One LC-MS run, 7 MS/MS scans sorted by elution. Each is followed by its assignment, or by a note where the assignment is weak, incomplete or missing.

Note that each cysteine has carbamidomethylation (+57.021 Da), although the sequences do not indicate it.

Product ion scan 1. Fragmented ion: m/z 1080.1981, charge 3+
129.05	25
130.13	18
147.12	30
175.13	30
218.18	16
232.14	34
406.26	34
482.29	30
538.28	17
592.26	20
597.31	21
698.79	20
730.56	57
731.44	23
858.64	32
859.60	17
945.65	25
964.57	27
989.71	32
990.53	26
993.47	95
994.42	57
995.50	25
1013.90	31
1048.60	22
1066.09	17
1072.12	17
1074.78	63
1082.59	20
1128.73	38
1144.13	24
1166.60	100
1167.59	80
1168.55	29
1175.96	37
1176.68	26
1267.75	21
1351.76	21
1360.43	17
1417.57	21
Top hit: TVAHEGPVYERPVERPECQDALIADTSAK - very likely, 90%
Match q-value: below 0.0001 | Order taken from the database: T1-V2, A3-E5, G6-D20, A21-L22, A24-D25, T26-S27
Peak labels: y1-H2O 129.05, y1 147.12, y2 218.18, y4 406.26, b5 538.28, y6 592.26, y27+++ 1013.90, b20-H2O++ 1166.60, b20++ 1175.96, b22++ 1267.75, b25++ or b13-H2O 1417.57

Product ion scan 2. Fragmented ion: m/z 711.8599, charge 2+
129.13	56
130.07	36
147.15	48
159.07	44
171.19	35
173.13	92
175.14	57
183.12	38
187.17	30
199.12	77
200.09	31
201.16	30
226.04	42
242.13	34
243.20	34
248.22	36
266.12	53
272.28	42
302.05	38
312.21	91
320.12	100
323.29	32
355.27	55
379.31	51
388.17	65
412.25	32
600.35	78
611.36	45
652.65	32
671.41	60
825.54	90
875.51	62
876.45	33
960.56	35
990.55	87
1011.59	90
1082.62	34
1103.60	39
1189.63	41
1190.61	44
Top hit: ENPAWITGIEHR - near certain, 99%
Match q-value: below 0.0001 | Order taken from the database: E1-P3, I6-T7, G8-E10
Peak labels: W immonium 159.07, y1 175.14, y2 312.21, b4 412.25, y5 611.36, y7 825.54, y8 1011.59, y9 1082.62

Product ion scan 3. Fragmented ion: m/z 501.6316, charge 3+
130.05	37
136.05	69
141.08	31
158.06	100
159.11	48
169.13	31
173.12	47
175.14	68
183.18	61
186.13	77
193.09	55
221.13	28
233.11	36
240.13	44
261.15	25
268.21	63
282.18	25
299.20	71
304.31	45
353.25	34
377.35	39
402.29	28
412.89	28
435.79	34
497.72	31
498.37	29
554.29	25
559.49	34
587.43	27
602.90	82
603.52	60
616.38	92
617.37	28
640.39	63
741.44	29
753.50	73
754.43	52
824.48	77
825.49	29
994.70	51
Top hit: NALPLGLAHGATLVR - near certain, 99%
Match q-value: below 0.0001 | Order taken from the database: N1-A2, G6-L7, A11-V14
Peak labels: a2 158.06, b2-NH3 169.13, y1 175.14, b2 186.13, b3-NH3 282.18, b3 299.20, y7++ 377.35, y12+++ 402.29, y8++ 412.89, y10++ 497.72, y11++ 554.29, y5 559.49, y12++ 602.90, y6 616.38, y6 isotope 617.37, y7 753.50, y8 824.48, y8 isotope 825.49, y10 994.70

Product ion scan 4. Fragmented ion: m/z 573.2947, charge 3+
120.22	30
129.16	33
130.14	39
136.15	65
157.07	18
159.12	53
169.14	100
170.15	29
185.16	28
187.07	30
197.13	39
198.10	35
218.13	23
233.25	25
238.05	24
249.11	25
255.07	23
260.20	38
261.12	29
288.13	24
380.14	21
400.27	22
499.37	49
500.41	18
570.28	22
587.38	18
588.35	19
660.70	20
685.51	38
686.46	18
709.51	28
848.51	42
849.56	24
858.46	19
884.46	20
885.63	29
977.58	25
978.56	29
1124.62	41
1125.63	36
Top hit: EGGGPPVFEYWVRPK - near certain, 99%
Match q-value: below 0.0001 | Order taken from the database: E1-G2, P6-V7, R13-K15
Peak labels: F immonium 120.22, y1-H2O 129.16, y1-NH3 130.14, Y immonium 136.15, W immonium 159.12, b2-H2O 169.14, b2 187.07, b5-H2O 380.14, y3 400.27, y4 499.37, y4 isotope 500.41, y10++ 660.70, y5 685.51, y5 isotope 686.46, y11++ 709.51, y6 848.51, y6 isotope 849.56, y7 977.58, y8 1124.62, y8 isotope 1125.63

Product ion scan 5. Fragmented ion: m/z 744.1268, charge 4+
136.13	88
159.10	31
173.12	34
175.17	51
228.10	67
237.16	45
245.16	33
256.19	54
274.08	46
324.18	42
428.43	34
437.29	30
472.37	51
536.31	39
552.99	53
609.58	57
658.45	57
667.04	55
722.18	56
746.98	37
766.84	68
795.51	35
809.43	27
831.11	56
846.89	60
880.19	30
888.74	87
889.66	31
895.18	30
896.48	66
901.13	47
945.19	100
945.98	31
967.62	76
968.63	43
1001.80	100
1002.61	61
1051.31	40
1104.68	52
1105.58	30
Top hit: DGTYLADHVIIDEAQDLHATHWALLR - near certain, 99%
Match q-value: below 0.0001 | Order taken from the database: D1-G2, Y4-D7, A14-Q15, A23-L25
Peak labels: Y immonium 136.13, W immonium 159.10, b2 173.12, y1 175.17, b3 274.08, b4 or b8++ 437.29, y4 472.37, y9++ 552.99, y10++ 609.58, y5 658.45, y11++ 667.04, b13++ 722.18, y19+++ 746.98, y6 795.51, y14++ 831.11, y15++ 888.74, y7 896.48, y23+++ 901.13, y16++ 945.19, y8 967.62, y8 isotope 968.63, y17++ 1001.80, y18++ 1051.31, y9 1104.68, y9 isotope 1105.58

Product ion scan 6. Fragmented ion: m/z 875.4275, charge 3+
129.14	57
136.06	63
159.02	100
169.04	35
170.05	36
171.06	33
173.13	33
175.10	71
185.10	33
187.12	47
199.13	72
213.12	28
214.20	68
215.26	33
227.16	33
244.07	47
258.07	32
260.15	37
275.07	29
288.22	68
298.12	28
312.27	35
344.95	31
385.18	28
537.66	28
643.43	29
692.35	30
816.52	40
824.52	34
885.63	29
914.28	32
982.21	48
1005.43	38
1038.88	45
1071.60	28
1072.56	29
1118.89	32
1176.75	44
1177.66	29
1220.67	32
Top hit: YAWQNPVFADIVHTQSYQFPGR - toss-up, 60%; alternatively something else - toss-up, 40%
Peak labels: Y immonium 136.06, W immonium 159.02, y1 175.10, y2-H2O 214.20, b4++ 275.07, b15++ 885.63, y18++ 1038.88, y10 1220.67

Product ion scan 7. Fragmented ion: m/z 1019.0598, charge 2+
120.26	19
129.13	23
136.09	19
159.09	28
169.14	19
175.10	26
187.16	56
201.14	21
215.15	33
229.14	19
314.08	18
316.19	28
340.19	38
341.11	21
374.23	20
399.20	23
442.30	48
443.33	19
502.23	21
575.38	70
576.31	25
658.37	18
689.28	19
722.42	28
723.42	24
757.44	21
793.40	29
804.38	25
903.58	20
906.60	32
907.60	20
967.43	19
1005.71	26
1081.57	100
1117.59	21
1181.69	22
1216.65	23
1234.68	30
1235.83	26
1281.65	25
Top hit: TLLQMAVVLTYGASM(ox)PVVK - very likely, 90%
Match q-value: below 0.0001 | Order taken from the database: T1-L2, L3-A6, L9-T10, G12-M15, P16-K19
Peak labels: y1-H2O 129.13, Y immonium 136.09, a2 187.16, b2 215.15, y2-NH3 229.14, y4 442.30, y4 isotope 443.33, b6 658.37, b7 757.44, y8 804.38, y9 967.43, y11 1181.69, b11-NH3 1216.65

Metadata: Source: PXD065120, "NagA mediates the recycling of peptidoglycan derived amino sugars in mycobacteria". The biological material was derived from Mycolicibacterium smegmatis. Sample details: material: whole cells; medium: Middlebrook 7H9; time: mid-exponential phase (OD600 0.8); genotype: wild type. Proteins were subjected to digestion with trypsin. Measured on Orbitrap Fusion. Fragments were measured at unit resolution, so match them within 0.5 m/z.